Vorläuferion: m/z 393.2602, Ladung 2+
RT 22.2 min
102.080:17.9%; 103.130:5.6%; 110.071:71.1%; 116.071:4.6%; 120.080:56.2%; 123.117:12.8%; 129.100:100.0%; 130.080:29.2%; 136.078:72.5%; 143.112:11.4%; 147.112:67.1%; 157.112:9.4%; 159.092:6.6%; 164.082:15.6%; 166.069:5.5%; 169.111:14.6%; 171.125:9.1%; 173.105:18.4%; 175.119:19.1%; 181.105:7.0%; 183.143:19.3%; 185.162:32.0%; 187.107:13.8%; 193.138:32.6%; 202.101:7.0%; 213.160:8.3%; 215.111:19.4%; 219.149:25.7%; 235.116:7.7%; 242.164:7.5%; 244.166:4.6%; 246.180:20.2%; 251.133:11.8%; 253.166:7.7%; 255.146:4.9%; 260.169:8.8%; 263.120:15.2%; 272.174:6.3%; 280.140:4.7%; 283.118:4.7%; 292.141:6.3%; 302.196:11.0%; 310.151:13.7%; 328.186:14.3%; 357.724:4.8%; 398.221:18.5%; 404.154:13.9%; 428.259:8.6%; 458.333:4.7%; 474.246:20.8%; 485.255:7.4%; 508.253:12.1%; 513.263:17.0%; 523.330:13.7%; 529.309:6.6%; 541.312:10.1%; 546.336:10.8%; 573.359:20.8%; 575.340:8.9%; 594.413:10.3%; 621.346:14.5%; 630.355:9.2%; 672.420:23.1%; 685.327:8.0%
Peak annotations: 129.10 (y1-H2O) | 147.11 (y1) | 185.16 (a2) | 213.16 (b2) | 246.18 (y2) | 328.19 (b3) | 458.33 (y4) | 573.36 (y5)
Likeliest peptide: IVDVLVK
Est. probability: 98%
Chemical formula: C37H68N8O10 | Error: +0.0 ppm | Intensity explained: 24% | Backbone bonds with an ion: 4 of 6

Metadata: Peptides were generated by digestion with trypsin.